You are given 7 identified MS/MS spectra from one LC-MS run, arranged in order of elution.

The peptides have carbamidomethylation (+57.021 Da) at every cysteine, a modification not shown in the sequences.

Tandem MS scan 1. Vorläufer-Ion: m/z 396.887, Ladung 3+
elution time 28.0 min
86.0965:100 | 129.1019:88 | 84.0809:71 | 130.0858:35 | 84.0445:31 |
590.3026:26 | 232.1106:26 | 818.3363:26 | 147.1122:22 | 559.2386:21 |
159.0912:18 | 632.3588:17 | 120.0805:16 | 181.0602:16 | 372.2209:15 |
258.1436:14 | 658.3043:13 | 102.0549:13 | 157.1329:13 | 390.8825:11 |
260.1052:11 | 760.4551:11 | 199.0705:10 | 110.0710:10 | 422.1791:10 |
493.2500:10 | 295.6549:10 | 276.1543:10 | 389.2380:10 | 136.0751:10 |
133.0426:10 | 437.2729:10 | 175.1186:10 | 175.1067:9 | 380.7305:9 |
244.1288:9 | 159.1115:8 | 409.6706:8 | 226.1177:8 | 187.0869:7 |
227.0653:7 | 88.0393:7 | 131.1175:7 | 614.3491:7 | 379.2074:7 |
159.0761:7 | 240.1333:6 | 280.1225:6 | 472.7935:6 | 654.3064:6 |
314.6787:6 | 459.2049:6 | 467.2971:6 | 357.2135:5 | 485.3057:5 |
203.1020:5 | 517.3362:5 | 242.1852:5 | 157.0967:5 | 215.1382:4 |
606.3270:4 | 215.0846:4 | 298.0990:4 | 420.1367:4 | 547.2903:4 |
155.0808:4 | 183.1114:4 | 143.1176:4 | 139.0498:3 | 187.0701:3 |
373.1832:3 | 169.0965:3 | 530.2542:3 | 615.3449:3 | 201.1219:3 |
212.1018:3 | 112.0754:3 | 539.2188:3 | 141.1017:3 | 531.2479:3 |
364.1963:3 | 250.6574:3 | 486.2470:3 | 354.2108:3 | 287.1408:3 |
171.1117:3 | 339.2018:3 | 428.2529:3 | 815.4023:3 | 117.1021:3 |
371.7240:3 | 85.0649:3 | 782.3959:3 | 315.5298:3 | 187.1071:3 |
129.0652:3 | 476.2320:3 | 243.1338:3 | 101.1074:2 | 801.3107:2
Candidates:
1. EDALKDKIEK, near certain, 99%
Elemental formula: C51H89N13O19
Monoisotopic mass: 1187.6398 Da
Bonds covered: 8 of 9
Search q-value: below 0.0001
Precursor neutral mass: 1187.639 Da
Fragment annotation:
86.0965: immonium L/I
129.1019: y1-H2O
84.0809: immonium K-NH3
130.0858: y1-NH3
84.0445: immonium E-H2O
147.1122: y1
632.3588: y5
372.2209: y6-NH3^2
258.1436: y2-H2O
102.0549: a1
390.8825: parent-H2O^3
760.4551: y6
276.1543: y2
389.2380: y3
437.2729: y7^2
380.7305: y6^2
227.0653: b2-H2O
88.0393: immonium D
614.3491: y5-H2O
472.7935: y8^2
654.3064: b6-H2O
357.2135: internal LKD
485.3057: internal LKDK
517.3362: y4
298.0990: b3-H2O
250.6574: y4-NH3^2
371.7240: y6-H2O^2
782.3959: b7-H2O
315.5298: y8^3
101.1074: immonium K

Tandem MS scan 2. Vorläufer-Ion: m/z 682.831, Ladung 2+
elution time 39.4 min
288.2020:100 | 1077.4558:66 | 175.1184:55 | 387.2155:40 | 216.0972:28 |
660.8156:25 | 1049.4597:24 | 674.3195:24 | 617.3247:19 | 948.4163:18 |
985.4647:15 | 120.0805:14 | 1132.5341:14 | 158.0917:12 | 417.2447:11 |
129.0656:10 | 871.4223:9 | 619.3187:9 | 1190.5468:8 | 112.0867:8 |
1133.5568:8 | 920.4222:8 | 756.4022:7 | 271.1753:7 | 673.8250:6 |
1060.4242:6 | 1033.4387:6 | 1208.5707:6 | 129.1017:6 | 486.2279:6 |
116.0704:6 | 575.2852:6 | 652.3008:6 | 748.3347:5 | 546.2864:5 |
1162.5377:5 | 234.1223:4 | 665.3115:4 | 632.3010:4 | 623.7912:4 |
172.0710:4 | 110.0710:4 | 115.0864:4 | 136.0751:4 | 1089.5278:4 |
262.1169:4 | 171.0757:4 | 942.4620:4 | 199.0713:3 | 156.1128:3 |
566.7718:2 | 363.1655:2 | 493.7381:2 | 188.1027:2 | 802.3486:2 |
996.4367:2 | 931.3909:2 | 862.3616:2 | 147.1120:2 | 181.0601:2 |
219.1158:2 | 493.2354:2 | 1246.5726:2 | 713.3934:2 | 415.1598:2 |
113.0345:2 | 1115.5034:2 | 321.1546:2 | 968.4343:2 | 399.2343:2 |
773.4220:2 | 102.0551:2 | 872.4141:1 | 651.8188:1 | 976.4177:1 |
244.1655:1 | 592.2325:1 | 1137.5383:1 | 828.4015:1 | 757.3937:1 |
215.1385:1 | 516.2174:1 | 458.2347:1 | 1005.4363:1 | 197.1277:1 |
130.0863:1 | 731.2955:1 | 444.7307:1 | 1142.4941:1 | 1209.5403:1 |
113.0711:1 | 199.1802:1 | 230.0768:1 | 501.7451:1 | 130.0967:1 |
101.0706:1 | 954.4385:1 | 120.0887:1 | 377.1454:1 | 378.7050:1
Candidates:
1. TNFNDRAEEIR, near certain, 99%
Elemental formula: C56H89N19O21
Monoisotopic mass: 1363.6480 Da
Bonds covered: 10 of 10
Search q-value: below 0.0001
Precursor neutral mass: 1363.647 Da
Fragment annotation:
288.2020: y2
1077.4558: b9
175.1184: y1
387.2155: y6^2
216.0972: b2
1049.4597: a9
674.3195: parent-NH3^2
617.3247: y5
948.4163: b8
985.4647: y8-NH3
120.0805: immonium F
1132.5341: y9-NH3
158.0917: y1-NH3
417.2447: y3
871.4223: y7-NH3
1190.5468: b10
112.0867: immonium R-NH3
920.4222: a8
756.4022: y6-NH3
271.1753: y2-NH3
673.8250: parent-H2O^2
1060.4242: b9-NH3
486.2279: internal RAEE
575.2852: y9^2
748.3347: b6
546.2864: y4
1162.5377: a10
234.1223: internal NF-CO
632.3010: y10^2
623.7912: y10-NH3^2
262.1169: internal NF
199.0713: b2-NH3
566.7718: y9-NH3^2
363.1655: b3
493.7381: y8-NH3^2 M+1
188.1027: a2
802.3486: b7-NH3
931.3909: b8-NH3
493.2354: y8-NH3^2
1246.5726: y10-NH3
399.2343: y3-H2O
773.4220: y6
102.0551: immonium E
592.2325: b5
444.7307: y7^2
230.0768: internal ND
501.7451: y8^2
377.1454: internal FND
378.7050: y6-NH3^2

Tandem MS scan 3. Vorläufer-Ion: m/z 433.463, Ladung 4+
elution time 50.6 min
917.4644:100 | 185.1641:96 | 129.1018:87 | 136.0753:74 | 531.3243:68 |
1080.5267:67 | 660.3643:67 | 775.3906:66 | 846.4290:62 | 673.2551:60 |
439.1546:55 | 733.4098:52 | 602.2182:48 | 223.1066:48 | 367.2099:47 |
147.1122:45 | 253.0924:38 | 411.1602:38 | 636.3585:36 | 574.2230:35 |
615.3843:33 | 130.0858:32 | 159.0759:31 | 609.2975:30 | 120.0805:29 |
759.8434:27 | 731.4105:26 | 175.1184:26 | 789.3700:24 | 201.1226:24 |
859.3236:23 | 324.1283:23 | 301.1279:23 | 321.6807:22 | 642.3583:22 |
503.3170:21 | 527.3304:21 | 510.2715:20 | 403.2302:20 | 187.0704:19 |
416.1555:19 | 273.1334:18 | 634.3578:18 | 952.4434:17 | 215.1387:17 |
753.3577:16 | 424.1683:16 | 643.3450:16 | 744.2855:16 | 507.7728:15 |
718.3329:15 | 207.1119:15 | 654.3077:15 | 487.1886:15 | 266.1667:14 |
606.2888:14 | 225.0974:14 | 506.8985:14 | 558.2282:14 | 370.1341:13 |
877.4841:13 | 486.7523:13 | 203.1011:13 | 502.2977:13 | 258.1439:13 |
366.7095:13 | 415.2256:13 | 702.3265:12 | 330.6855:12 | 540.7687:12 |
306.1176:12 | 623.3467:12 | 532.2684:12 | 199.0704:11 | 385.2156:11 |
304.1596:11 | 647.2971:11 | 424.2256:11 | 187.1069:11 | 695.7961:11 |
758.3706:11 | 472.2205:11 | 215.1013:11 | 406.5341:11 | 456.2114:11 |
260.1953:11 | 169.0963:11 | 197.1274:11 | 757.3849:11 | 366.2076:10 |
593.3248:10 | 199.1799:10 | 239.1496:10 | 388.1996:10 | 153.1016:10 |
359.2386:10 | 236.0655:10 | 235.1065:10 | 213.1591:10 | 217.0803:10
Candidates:
1. LVDADHYAADEVREK, near certain, 99%
Elemental formula: C74H115N21O27
Monoisotopic mass: 1729.8271 Da
Bonds covered: 10 of 14
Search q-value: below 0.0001
Precursor neutral mass: 1729.823 Da
Fragment annotation:
917.4644: y8
185.1641: a2
129.1018: y1-H2O
136.0753: immonium Y
531.3243: y4
1080.5267: y9
660.3643: y5
775.3906: y6
846.4290: y7
439.1546: internal DADH
367.2099: internal EVR-H2O
147.1122: y1
130.0858: y1-NH3
609.2975: y10^2
759.8434: y13^2
324.1283: internal ADH
321.6807: y5-H2O^2
642.3583: y5-H2O
416.1555: internal DHY
643.3450: y5-NH3
487.1886: internal ADHY
266.1667: y4^2
506.8985: y13^3
258.1439: y2-H2O
415.2256: y3-NH3
702.3265: y12^2
330.6855: y5^2
540.7687: y9^2
385.2156: internal EVR
758.3706: y6-NH3
406.5341: y10^3
757.3849: y6-H2O
388.1996: y6^2
213.1591: b2

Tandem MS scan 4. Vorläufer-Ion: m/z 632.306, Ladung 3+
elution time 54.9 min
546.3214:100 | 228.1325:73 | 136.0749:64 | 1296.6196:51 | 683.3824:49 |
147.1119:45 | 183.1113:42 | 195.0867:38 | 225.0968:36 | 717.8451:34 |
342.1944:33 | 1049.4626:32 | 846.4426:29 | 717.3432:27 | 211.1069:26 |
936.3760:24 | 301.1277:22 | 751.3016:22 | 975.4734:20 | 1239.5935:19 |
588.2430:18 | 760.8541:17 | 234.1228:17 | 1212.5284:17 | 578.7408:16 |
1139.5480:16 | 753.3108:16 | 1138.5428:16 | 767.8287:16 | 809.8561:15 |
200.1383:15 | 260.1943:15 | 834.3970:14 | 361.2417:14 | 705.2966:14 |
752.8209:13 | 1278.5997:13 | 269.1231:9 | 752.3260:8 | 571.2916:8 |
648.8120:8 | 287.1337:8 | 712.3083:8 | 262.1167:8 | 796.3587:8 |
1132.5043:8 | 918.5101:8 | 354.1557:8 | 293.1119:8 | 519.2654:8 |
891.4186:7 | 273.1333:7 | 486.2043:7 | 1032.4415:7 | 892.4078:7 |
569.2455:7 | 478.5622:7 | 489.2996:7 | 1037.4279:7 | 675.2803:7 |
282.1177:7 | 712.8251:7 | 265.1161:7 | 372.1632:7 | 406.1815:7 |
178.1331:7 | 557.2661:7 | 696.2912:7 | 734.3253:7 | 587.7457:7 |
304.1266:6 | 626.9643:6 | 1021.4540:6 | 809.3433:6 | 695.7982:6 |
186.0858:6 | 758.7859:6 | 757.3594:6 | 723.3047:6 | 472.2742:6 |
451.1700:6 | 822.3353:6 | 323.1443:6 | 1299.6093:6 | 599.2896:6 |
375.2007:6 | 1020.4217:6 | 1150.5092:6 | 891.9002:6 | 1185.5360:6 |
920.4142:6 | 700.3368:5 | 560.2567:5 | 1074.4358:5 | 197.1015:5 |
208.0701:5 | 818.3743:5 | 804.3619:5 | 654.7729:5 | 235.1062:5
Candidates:
1. LNFSHGTYEYHGQTIK, near certain, 99%
Elemental formula: C86H123N23O26
Monoisotopic mass: 1893.9010 Da
Bonds covered: 15 of 15
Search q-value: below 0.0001
Precursor neutral mass: 1893.896 Da
Fragment annotation:
546.3214: y5
228.1325: b2
136.0749: immonium Y
1296.6196: y11
683.3824: y6
147.1119: y1
195.0867: internal HG
225.0968: internal SH
717.8451: y12^2 M+1
342.1944: y6^2
1049.4626: b9
846.4426: y7
717.3432: y12^2
211.1069: b2-NH3
301.1277: internal YH
975.4734: y8
1239.5935: y10
760.8541: y13^2
234.1228: internal NF-CO
1212.5284: b10
1139.5480: y9 M+1
1138.5428: y9
767.8287: b13^2
809.8561: b14-NH3^2
200.1383: a2
260.1943: y2
834.3970: y14^2
361.2417: y3
1278.5997: y11-H2O
269.1231: internal GQT-H2O
571.2916: a5
648.8120: y11^2
287.1337: internal GQT
262.1167: internal NF
354.1557: internal FSH-H2O
293.1119: internal YE
891.4186: y15^2
273.1333: internal YH-CO
486.2043: internal NFSH
1032.4415: b9-NH3
489.2996: y4
282.1177: internal SHG
265.1161: internal TY
372.1632: internal FSH
809.3433: b14-H2O^2
186.0858: internal GQ
757.3594: b7
472.2742: y4-NH3
323.1443: internal HGQ
599.2896: b5
375.2007: b3
920.4142: b8
197.1015: internal SH-CO
235.1062: internal FS

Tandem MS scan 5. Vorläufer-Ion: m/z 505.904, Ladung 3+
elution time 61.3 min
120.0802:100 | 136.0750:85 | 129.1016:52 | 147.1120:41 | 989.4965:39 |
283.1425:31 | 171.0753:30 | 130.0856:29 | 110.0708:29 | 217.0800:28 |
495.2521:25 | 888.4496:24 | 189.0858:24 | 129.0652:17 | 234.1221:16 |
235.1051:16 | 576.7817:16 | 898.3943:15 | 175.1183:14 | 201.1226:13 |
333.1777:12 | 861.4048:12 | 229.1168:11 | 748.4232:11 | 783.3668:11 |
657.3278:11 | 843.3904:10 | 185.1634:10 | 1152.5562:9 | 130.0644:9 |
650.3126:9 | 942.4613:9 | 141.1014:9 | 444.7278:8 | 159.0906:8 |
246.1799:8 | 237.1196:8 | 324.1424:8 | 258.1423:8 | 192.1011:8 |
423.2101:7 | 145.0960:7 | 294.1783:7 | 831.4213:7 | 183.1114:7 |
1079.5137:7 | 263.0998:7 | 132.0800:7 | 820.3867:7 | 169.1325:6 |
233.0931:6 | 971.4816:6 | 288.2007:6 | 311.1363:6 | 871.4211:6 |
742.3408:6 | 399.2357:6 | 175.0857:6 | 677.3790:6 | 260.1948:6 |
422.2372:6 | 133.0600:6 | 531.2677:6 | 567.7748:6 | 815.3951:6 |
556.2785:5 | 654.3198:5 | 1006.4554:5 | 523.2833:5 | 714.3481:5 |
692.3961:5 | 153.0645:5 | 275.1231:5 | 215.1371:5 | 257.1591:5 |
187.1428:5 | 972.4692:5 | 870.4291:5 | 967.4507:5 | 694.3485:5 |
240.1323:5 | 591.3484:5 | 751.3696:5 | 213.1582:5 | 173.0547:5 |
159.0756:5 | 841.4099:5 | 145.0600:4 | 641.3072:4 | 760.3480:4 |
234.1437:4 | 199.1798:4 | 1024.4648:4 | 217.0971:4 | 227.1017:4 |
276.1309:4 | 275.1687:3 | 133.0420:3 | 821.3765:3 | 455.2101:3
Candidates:
1. TDFYTGGLRGDGEK, near certain, 99%
Elemental formula: C65H98N18O24
Monoisotopic mass: 1514.7001 Da
Bonds covered: 7 of 13
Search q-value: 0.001
Precursor neutral mass: 1514.690 Da
Fragment annotation:
120.0802: immonium F
136.0750: immonium Y
129.1016: y1-H2O
147.1120: y1
989.4965: y10
283.1425: internal FY-CO
130.0856: y1-NH3
217.0800: b2
495.2521: y10^2
888.4496: y9
189.0858: a2
235.1051: internal DF-CO
576.7817: y11^2
333.1777: y3
1152.5562: y11
650.3126: y12^2
444.7278: y9^2
258.1423: y2-H2O
831.4213: y8
263.0998: internal DF
971.4816: y10-H2O
311.1363: internal FY
871.4211: y9-NH3
567.7748: y11-H2O^2
972.4692: y10-NH3
870.4291: y9-H2O
173.0547: internal GD
159.0756: internal TG
145.0600: internal GD-CO
641.3072: y12-H2O^2

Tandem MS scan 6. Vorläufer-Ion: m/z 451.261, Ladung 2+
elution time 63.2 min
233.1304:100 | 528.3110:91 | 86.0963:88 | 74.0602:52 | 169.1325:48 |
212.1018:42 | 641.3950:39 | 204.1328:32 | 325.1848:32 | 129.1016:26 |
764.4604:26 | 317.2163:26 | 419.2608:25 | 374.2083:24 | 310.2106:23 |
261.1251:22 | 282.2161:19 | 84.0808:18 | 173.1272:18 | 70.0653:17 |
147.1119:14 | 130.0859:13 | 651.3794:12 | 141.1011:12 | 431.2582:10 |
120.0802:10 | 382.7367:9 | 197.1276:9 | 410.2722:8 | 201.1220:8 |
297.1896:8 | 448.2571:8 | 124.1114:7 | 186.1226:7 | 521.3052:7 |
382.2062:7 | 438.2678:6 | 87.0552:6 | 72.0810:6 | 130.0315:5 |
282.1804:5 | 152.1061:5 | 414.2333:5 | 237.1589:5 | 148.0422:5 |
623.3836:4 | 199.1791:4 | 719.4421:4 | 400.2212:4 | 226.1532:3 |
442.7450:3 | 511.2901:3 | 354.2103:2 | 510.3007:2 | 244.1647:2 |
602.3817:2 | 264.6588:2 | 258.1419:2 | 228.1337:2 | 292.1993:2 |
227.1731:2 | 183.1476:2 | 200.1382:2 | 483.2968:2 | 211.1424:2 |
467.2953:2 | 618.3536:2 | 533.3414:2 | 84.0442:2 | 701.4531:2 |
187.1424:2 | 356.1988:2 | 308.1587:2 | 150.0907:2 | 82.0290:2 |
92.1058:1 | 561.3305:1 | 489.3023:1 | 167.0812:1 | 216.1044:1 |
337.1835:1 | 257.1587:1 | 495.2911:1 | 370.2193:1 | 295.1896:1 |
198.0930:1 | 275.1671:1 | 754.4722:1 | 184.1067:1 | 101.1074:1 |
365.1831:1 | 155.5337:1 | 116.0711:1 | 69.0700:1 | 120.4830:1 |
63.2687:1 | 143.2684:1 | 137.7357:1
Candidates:
1. M(+15.99)ILPNIGK, near certain, 99%
Elemental formula: C40H72N10O11S
Monoisotopic mass: 900.5103 Da
Bonds covered: 7 of 7
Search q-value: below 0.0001
Precursor neutral mass: 900.507 Da
Fragment annotation:
233.1304: a2
528.3110: y5
86.0963: immonium L/I
212.1018: internal PN
641.3950: y6
204.1328: y2
325.1848: internal LPN
129.1016: y1-H2O
317.2163: y3
419.2608: parent-CH4SO^2
374.2083: b3
310.2106: b3-CH4SO
261.1251: b2
84.0808: immonium K-NH3
70.0653: immonium P
147.1119: y1
130.0859: y1-NH3
431.2582: y4
197.1276: b2-CH4SO
186.1226: y2-H2O
521.3052: b5-CH4SO
382.2062: internal PNIG
438.2678: internal ILPN
87.0552: immonium N
414.2333: y4-NH3
199.1791: internal IL-CO
442.7450: parent-NH3^2
264.6588: y5^2
228.1337: internal NI
227.1731: internal IL
183.1476: internal LP-CO
200.1382: internal NI-CO
211.1424: internal LP
356.1988: b3-H2O
754.4722: y7
184.1067: internal PN-CO
101.1074: immonium K

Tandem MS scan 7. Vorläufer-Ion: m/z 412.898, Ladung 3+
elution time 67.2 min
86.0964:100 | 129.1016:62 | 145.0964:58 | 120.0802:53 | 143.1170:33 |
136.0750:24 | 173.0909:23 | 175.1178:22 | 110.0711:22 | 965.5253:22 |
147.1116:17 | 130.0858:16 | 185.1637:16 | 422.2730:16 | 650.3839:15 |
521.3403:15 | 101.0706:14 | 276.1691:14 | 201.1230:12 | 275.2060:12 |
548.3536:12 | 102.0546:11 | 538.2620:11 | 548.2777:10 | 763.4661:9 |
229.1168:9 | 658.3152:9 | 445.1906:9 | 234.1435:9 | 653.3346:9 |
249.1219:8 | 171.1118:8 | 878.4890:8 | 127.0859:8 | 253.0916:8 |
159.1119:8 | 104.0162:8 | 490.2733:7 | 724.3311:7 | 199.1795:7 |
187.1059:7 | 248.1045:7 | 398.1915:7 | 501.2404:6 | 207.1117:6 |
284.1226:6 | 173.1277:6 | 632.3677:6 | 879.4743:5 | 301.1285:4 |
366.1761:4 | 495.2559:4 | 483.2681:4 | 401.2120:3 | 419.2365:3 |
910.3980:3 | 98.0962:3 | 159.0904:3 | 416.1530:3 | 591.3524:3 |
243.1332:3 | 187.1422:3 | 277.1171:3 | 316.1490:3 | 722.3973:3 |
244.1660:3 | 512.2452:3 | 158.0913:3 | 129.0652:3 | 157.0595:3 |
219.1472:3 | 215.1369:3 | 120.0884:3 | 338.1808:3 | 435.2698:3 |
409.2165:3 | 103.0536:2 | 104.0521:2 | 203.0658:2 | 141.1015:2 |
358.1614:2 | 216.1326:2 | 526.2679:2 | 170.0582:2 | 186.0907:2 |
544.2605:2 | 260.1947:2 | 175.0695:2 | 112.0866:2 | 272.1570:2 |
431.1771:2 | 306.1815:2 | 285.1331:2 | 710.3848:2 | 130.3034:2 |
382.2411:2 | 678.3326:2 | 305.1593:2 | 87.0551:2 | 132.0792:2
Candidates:
1. TAVSDIEVFKK, near certain, 99%
Elemental formula: C56H93N13O18
Monoisotopic mass: 1235.6762 Da
Bonds covered: 9 of 10
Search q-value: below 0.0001
Precursor neutral mass: 1235.672 Da
Fragment annotation:
86.0964: immonium L/I
129.1016: y1-H2O
145.0964: a2
120.0802: immonium F
143.1170: internal AV-CO
173.0909: b2
965.5253: y8
147.1116: y1
130.0858: y1-NH3
422.2730: y3
650.3839: y5
521.3403: y4
276.1691: internal FK
201.1230: internal DI-CO
275.2060: y2
102.0546: immonium E
763.4661: y6
229.1168: internal DI
445.1906: internal SDIE
171.1118: internal AV
878.4890: y7
159.1119: internal VS-CO
187.1059: internal VS
632.3677: y5-H2O
483.2681: y8^2
243.1332: internal IE
316.1490: internal SDI
244.1660: a3
215.1369: internal IE-CO
203.0658: internal SD
358.1614: internal DIE
175.0695: internal SD-CO
272.1570: b3
382.2411: y6^2

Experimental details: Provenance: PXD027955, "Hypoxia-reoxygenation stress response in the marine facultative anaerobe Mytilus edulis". This one is from Mytilus edulis. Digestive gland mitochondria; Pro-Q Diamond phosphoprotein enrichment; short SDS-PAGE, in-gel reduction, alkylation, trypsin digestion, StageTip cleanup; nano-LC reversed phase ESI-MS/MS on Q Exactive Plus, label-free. Protein digestion was performed with trypsin.